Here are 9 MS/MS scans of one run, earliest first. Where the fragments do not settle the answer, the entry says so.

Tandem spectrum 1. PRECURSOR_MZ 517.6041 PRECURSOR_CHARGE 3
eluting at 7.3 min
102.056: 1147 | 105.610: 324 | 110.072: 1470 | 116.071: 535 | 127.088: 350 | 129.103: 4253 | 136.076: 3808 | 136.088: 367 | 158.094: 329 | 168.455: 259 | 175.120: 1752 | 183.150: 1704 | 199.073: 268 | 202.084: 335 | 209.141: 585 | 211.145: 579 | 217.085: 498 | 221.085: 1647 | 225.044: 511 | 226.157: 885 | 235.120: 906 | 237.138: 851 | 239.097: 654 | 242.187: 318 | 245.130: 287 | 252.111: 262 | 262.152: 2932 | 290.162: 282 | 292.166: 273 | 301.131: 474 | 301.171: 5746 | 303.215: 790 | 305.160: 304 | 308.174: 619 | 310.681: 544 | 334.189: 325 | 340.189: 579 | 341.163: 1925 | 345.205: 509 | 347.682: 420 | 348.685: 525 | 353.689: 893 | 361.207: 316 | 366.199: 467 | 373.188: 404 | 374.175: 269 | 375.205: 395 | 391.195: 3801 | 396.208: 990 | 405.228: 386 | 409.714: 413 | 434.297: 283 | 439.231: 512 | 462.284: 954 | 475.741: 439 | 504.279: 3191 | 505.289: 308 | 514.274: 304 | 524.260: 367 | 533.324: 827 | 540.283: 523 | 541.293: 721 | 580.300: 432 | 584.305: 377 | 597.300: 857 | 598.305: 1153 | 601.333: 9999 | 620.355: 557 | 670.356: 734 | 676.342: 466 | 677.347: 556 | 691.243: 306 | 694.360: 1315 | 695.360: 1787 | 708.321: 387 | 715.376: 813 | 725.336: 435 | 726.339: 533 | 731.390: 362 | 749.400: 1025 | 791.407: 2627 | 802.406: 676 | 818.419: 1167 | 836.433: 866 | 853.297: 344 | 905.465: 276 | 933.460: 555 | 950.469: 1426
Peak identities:
y1 +R	175.120
y2 +S	262.152
y3 +E	391.195
y4 +I	504.279
y5 +P	601.333
y5^2+	301.171
y6 +N	715.376
y7 +S	802.406
b2 +KP	226.157
b4 +HV	462.284
b5 +A	533.324
b6 +S	620.355
b6^2+	310.681
b7 +E	749.400
b7^2+	375.205
b8 +S	836.433
b9 +N	950.469
b9^2+	475.741
b10^2+ +P	524.260
y1-NH3	158.094
y3-H2O	373.188
y5-NH3	584.305
y5-H2O^2+	292.166
b3-H2O	345.205
b7-H2O	731.390
b7-H2O^2+	366.199
b8-H2O	818.419
b8-H2O^2+	409.714
b9-NH3	933.460
int(PI-CO)	183.150
int(SE-H2O)	199.073
int(SN)	202.084
int(HV-CO)	209.141
int(PI)	211.145
int(SE)	217.085
int(PH)	235.120
int(HV)	237.138
int(HVA)	308.174
int(PHV)	334.189
int(PIE)	340.189
int(PHVA)	405.228
imm. E	102.056
imm. H	110.072
Possible peptides:
1. KPHVASESNPIESR (99%)
Mass error: +3.6 ppm
Protein match: Heme A synthase COX15 (COX15, P40086)
Taxon: Saccharomyces cerevisiae
Neutral mass: 1549.790 Da

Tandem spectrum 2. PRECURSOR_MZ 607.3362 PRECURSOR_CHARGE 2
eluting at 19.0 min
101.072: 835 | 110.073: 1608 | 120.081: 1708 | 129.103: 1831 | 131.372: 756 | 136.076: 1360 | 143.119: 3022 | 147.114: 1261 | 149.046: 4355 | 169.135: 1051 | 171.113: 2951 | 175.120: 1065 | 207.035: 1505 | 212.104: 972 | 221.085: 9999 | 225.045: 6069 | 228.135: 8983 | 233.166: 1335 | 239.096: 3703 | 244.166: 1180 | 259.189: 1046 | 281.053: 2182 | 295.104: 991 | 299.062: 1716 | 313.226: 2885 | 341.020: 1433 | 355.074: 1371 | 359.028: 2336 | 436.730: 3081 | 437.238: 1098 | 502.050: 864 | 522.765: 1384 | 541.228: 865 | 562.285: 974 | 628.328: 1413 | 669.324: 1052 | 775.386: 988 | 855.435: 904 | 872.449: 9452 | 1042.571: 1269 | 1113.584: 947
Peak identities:
y1 +K	147.114
y5	562.285
y7 +NV	775.386
y8 +P	872.449
y8^2+	436.730
y10 +GL	1042.571
y11 +A	1113.584
b2 +VA	171.113
b3 +G	228.135
y1-H2O	129.103
y8-NH3	855.435
a2	143.119
int(PNVDD)	541.228
int(PNVDDK)	669.324
Possible peptides:
1. VAGLPNVDDKGK with an M+1 precursor (99%)
Protein match: Cytochrome B pre-mRNA-processing protein 6 (CBP6, P07253)
Taxon: Saccharomyces cerevisiae
Neutral mass: 1212.658 Da (M+1 peak)

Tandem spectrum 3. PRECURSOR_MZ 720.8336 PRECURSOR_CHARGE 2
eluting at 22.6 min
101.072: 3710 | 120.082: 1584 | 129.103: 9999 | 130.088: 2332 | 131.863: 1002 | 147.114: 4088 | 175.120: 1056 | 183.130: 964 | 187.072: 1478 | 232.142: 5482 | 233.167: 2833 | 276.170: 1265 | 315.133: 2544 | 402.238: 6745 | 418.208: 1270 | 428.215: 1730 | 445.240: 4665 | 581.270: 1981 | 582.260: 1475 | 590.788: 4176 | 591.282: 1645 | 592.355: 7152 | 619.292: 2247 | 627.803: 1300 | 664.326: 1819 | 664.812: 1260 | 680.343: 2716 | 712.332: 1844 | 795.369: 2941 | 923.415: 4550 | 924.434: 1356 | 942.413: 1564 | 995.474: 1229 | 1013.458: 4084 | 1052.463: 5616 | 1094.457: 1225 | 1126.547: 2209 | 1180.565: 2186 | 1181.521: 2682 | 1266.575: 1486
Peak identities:
y1 +K	147.114
y8	942.413
y9 +A	1013.458
y10 +L	1126.547
y11^2+ +Q	627.803
b2 +AD	187.072
b3 +Q	315.133
b4 +L	428.215
b10	1094.457
y1-H2O	129.103
y1-NH3	130.088
y11-NH3^2+	619.292
prec-NH3^2+	712.332
imm. Q	101.072
Possible peptides:
1. ADQLANDTENSIK + a sodium ion in place of a proton (+21.982 Da) (site open) (45%)
2. ADQLANDTENSLK plus a sodium ion in place of a proton (+21.982 Da), site not determined (45%)
The I/L forms fit the peaks equally well.
Neutral mass: 1439.653 Da

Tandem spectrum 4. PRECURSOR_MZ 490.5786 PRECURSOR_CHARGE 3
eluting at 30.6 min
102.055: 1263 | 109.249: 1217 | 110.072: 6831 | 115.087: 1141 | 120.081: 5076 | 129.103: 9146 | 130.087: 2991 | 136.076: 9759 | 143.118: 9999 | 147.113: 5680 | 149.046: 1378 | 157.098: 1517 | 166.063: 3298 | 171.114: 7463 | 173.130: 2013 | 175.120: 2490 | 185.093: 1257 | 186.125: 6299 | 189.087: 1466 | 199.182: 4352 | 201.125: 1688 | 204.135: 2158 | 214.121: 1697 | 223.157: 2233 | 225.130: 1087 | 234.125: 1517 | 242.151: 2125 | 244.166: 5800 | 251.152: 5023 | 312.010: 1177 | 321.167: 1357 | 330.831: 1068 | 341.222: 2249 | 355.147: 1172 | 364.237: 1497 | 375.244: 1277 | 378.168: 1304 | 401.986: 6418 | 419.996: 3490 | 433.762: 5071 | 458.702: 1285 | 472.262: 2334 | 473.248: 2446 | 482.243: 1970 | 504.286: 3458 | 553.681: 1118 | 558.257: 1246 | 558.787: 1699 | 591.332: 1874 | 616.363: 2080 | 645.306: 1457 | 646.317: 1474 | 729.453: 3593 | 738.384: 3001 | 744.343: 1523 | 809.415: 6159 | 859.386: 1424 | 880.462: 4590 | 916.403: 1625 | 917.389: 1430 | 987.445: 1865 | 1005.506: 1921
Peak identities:
y1 +R	175.120
y4 +HMD	558.257
y6 +SV	744.343
y7 +N[Deamidated]	859.386
y8 +G	916.403
y8^2+	458.702
y9 +A	987.445
b2 +NV	214.121
a2	186.125
imm. H	110.072
Possible peptides:
1. NVGVLAGN[Deamidated]SVHMDR (80%)
2. other (20%)
Neutral mass: 1468.714 Da

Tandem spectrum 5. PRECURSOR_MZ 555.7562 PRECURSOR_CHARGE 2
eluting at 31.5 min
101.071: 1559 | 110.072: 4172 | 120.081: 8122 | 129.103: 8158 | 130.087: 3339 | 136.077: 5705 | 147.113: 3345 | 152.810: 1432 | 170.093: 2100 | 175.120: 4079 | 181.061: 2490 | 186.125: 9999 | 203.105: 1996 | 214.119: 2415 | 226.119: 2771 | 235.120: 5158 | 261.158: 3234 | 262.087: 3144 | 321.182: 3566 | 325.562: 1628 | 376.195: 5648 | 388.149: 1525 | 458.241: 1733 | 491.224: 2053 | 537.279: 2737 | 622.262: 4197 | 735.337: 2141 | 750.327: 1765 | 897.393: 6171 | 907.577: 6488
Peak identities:
y1 +R	175.120
y3 +SN	376.195
y4 +N[Deamidated]	491.224
y5 +M	622.262
y6 +Q	750.327
y7 +F	897.393
b2 +NV	214.119
a2	186.125
imm. Q	101.071
imm. F	120.081
Possible peptides:
1. NVFQMN[Deamidated]SNR (85%)
2. NVFQMNSN[Deamidated]R (10%)
The doubt is over which residue is modified.
Mass error: +4.9 ppm
Protein match: Methyltransferase OMS1, mitochondrial (OMS1, Q06668)
Taxon: Saccharomyces cerevisiae
Neutral mass: 1109.498 Da

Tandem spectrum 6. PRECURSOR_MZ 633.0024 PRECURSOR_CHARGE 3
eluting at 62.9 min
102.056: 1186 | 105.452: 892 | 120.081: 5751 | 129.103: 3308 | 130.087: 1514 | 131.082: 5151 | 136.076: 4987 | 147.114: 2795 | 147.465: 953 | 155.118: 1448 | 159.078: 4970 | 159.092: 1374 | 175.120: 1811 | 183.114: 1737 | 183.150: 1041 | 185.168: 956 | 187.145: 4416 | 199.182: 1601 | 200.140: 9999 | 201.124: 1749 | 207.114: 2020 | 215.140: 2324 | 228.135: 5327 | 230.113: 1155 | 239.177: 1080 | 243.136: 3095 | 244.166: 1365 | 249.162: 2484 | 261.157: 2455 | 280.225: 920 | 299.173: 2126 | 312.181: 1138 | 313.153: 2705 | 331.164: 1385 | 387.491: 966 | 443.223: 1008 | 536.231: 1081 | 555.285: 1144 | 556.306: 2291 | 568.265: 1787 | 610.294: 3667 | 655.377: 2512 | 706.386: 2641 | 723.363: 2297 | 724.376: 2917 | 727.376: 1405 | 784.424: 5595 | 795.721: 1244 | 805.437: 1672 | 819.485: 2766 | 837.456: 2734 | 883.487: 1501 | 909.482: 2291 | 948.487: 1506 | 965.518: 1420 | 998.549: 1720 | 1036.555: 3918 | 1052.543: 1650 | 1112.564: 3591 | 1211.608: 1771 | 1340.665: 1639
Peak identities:
y1 +R	175.120
y2 +H	312.181
y3 +M	443.223
y4 +I	556.306
y5 +V	655.377
y6 +E	784.424
y7 +V	883.487
y9 +NN[Deamidated]	1112.564
y11 +EV	1340.665
y12^2+ +L	727.376
b2 +SA	159.078
b3 +A	230.113
b4 +T	331.164
b4-H2O	313.153
a2	131.082
imm. E	102.056
Possible peptides:
1. SAATILEVNN[Deamidated]VEVIMHR (50%)
2. SAATILEVN[Deamidated]NVEVIMHR (50%)
The doubt is over which residue is modified.
Protein match: Large ribosomal subunit protein uL3m (MRPL9, P31334)
Taxon: Saccharomyces cerevisiae
Neutral mass: 1895.985 Da

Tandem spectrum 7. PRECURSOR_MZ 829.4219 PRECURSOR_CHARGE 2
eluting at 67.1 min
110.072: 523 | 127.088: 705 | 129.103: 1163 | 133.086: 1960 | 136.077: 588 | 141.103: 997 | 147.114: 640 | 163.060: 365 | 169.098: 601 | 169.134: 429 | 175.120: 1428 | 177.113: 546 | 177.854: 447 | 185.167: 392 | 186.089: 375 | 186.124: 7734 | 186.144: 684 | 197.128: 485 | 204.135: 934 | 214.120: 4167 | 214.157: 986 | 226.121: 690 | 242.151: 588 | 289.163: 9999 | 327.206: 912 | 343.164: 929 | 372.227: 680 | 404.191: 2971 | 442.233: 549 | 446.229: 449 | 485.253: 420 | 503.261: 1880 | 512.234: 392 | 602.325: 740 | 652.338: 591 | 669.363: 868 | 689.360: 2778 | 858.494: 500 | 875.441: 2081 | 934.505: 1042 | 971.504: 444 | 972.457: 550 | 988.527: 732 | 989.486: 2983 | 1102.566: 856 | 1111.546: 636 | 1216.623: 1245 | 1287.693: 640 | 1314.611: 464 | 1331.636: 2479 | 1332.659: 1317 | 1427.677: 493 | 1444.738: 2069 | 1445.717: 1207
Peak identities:
y1 +R	175.120
y2 +N	289.163
y3 +N[Deamidated]	404.191
y4 +V	503.261
y5 +V	602.325
y6 +S	689.360
y7 +W	875.441
y8 +N	989.486
y9 +L	1102.566
y10 +N	1216.623
y11 +D	1331.636
y12 +L	1444.738
b2 +NV	214.120
b3 +L	327.206
b4 +D	442.233
b6 +NL	669.363
y4-H2O	485.253
y8-NH3	972.457
y11-NH3	1314.611
b6-NH3	652.338
a2	186.124
int(LDN)	343.164
Possible peptides:
1. NVLDNLNWSVVN[Deamidated]NR (95%)
Mass error: +4.4 ppm
Protein match: Small ribosomal subunit protein mS42 (RSM26, P47141)
Taxon: Saccharomyces cerevisiae
Neutral mass: 1656.829 Da

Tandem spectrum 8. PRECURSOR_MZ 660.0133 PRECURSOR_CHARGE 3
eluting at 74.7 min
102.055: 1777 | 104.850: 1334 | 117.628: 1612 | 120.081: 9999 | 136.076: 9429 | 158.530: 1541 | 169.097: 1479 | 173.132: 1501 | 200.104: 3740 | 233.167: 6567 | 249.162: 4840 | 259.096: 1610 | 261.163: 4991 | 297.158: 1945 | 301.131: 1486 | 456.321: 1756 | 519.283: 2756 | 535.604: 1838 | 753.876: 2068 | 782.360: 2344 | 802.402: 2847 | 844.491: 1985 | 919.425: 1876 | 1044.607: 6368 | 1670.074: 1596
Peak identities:
y7	919.425
y12^2+	753.876
y13^2+ +P	802.402
b2 +LF	261.163
a2	233.167
int(PA)	169.097
int(AQ)	200.104
int(PAQ)	297.158
int(HY)	301.131
imm. F	120.081
imm. Y	136.076
Possible peptides:
1. LFLPAQFLQHYQAMNR with an M+1 precursor (90%)
Protein match: Protein PET122, mitochondrial (PET122, P10355)
Taxon: Saccharomyces cerevisiae
Neutral mass: 1977.018 Da (M+1 peak)

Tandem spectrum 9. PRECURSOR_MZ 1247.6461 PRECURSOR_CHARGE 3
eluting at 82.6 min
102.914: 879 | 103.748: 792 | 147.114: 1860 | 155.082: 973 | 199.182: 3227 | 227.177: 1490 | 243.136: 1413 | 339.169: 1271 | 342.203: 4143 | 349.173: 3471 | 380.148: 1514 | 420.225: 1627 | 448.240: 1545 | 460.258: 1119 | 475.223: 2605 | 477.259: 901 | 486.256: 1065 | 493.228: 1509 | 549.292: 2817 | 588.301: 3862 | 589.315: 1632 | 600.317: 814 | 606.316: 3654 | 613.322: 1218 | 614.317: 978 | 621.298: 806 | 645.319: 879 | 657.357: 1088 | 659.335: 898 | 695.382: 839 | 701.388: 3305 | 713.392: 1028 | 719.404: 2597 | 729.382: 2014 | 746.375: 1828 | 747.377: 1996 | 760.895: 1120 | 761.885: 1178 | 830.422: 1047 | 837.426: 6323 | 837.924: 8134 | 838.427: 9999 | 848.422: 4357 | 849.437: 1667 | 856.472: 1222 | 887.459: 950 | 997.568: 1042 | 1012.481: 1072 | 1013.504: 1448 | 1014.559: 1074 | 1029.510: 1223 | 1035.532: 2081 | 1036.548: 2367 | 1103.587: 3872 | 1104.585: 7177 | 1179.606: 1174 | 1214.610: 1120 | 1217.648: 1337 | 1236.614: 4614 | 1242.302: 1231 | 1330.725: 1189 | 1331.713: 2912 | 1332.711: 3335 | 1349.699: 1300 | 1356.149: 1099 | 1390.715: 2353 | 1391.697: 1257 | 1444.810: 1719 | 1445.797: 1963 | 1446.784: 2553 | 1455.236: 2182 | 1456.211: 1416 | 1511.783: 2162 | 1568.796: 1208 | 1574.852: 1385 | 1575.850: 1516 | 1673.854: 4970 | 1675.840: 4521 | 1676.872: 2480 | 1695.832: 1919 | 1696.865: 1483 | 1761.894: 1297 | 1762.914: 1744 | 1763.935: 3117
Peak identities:
y1 +K	147.114
y3 +SD	349.173
y4 +V	448.240
y5 +T	549.292
y9	1035.532
y11 +GS	1179.606
y12 +G	1236.614
y17	1673.854
y17^2+	837.426
y28^2+	1390.715
y29^2+ +E	1455.236
y30^2+ +I	1511.783
b2 +IL	227.177
b3 +D	342.203
b5 +YT	606.316
b6 +I	719.404
b13	1445.797
b14 +E	1574.852
b33^2+	1696.865
y13-H2O^2+	659.335
b5-H2O	588.301
b6-H2O	701.388
b9-H2O	1014.559
a2	199.182
int(PGPS)	339.169
int(DYT)	380.148
int(LDYT)	493.228
y17^2+ isotope	837.924
y17^2+ 2nd isotope	838.427
b14 isotope	1575.850
Possible peptides:
1. ILDYTIIEATAIKEDGSIVPGPSVGGSPEFITVSDK with a sodium ion in place of a proton (+21.982 Da) (unlocalised) (40%)
2. other (60%)
Neutral mass: 3739.916 Da

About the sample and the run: Sample: Saccharomyces cerevisiae. Recorded for this sample: material: mitochondria; genotype: wild type; method: Orbitrap Exploris 480, DDA positive mode. Protein cleavage by trypsin. Fragmentation | HCD.